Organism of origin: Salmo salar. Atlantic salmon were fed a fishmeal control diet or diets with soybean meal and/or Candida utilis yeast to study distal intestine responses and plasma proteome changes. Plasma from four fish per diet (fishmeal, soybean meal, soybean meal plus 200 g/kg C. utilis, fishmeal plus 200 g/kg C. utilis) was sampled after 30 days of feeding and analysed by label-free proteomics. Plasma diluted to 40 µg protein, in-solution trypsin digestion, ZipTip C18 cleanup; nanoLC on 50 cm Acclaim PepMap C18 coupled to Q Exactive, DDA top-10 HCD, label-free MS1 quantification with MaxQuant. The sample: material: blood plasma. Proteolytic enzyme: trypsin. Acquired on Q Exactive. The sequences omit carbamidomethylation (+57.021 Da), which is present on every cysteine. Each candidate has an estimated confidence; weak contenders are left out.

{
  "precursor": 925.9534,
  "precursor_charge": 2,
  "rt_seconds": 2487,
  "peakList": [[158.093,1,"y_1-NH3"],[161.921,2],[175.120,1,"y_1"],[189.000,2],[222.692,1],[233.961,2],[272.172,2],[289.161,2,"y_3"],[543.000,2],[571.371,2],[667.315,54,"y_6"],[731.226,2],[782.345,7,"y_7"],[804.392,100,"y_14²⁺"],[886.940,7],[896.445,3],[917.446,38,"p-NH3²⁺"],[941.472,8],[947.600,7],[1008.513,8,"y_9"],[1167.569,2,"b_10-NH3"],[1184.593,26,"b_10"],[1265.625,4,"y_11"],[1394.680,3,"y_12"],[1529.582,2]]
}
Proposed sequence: KDGREQELIDSYQGGR
Probability correct: 0.99
Modified residues: none
Monoisotopic mass: 1849.8919 Da
Error: +0.2 ppm
Matched intensity: 86%
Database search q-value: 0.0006